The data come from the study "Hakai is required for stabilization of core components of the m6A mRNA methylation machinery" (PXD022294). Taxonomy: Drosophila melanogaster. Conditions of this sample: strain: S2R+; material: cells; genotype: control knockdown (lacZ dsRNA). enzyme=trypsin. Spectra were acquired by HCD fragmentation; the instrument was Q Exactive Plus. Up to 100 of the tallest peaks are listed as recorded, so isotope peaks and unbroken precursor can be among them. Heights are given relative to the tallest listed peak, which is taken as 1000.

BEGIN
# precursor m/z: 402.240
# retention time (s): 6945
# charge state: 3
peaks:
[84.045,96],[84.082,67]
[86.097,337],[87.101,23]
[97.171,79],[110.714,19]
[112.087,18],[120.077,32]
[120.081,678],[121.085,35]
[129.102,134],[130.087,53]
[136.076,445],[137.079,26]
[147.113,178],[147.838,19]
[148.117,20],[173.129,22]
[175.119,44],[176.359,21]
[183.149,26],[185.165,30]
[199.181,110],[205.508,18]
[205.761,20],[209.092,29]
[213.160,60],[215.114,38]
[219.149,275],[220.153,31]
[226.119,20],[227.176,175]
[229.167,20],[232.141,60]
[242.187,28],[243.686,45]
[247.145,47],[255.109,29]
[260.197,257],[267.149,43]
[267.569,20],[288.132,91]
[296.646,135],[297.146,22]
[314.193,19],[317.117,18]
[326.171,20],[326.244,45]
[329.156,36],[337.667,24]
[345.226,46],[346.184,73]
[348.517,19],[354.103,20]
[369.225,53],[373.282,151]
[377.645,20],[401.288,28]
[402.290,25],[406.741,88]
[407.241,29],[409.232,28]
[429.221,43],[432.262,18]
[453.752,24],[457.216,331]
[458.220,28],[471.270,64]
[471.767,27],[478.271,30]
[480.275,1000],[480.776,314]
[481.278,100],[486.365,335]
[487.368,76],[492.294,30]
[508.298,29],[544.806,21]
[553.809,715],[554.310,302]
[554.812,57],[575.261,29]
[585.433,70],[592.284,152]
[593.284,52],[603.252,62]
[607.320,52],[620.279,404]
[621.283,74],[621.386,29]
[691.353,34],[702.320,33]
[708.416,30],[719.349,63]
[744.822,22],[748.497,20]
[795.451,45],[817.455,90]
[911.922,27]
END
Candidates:
1) DRGQYVLLIK: 0.99
Modified residues: none
Theoretical neutral mass: 1203.6976 Da
Intensity explained: 39%
Backbone bonds with an ion: 7 of 9
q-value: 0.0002
Order taken from the database: D1-G3
Matched peaks: 84.045 = immonium Q-17, 84.082 = immonium K-17, 86.097 = immonium L/I, 87.101 = immonium L/I 13C, 112.087 = immonium R-17, 129.102 = y1-18, 130.087 = y1-17, 136.076 = immonium Y, 137.079 = immonium Y 13C, 147.113 = y1, 148.117 = y1 13C, 242.187 = y2-18, 243.686 = y4^2+, 255.109 = b2-17, 260.197 = y2, 326.244 = int(VLL), 329.156 = b3, 373.282 = y3, 429.221 = a4, 457.216 = b4, 458.220 = b4 13C, 486.365 = y4, 487.368 = y4 13C, 585.433 = y5, 592.284 = a5, 593.284 = a5 13C, 603.252 = b5-17, 620.279 = b5, 621.283 = b5 13C, 691.353 = a6, 702.320 = b6-17, 719.349 = b6, 748.497 = y6